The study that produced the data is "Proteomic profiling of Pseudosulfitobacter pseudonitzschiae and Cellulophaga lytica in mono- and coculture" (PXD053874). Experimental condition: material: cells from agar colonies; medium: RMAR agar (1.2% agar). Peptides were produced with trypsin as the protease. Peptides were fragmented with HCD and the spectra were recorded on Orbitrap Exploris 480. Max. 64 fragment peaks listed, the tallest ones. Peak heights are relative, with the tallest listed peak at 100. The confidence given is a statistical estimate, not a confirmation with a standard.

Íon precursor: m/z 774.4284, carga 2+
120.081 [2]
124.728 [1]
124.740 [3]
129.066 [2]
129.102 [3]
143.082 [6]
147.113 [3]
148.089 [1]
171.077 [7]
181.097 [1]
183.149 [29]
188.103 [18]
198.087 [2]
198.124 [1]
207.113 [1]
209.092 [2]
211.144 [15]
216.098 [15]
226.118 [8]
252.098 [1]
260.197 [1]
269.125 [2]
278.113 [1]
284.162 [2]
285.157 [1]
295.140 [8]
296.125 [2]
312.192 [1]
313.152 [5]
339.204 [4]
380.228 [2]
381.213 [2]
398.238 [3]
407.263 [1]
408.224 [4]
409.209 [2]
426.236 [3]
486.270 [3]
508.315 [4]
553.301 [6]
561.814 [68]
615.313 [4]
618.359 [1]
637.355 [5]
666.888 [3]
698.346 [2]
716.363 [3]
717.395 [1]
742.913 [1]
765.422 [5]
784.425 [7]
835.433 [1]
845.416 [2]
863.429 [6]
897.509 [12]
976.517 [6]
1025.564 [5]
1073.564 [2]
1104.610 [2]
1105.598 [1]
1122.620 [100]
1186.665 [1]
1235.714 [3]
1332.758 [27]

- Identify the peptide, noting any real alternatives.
  1. NTPIPQLFETFIK, secure

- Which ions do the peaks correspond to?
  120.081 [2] F immonium
124.728 [1] none
124.740 [3] none
129.066 [2] none
129.102 [3] y1-H2O
143.082 [6] none
147.113 [3] y1
148.089 [1] none
171.077 [7] none
181.097 [1] none
183.149 [29] internal-PI-CO
188.103 [18] a2
198.087 [2] b2-H2O
198.124 [1] internal-PQ-CO
207.113 [1] none
209.092 [2] none
211.144 [15] internal-PI
216.098 [15] b2
226.118 [8] internal-PQ
252.098 [1] none
260.197 [1] y2
269.125 [2] none
278.113 [1] none
284.162 [2] none
285.157 [1] a3
295.140 [8] b3-H2O
296.125 [2] b3-NH3
312.192 [1] internal-TPI
313.152 [5] b3
339.204 [4] internal-IPQ
380.228 [2] none
381.213 [2] none
398.238 [3] a4
407.263 [1] y3
408.224 [4] b4-H2O
409.209 [2] b4-NH3
426.236 [3] b4
486.270 [3] internal-PQLF
508.315 [4] y4
553.301 [6] y9-NH3²⁺
561.814 [68] y9²⁺
615.313 [4] internal-PQLFE
618.359 [1] y10²⁺
637.355 [5] y5
666.888 [3] y11²⁺
698.346 [2] none
716.363 [3] internal-PQLFET
717.395 [1] none
742.913 [1] none
765.422 [5] p-H2O²⁺
784.425 [7] y6
835.433 [1] none
845.416 [2] none
863.429 [6] none
897.509 [12] y7
976.517 [6] none
1025.564 [5] y8
1073.564 [2] none
1104.610 [2] y9-H2O
1105.598 [1] y9-NH3
1122.620 [100] y9
1186.665 [1] none
1235.714 [3] y10
1332.758 [27] y11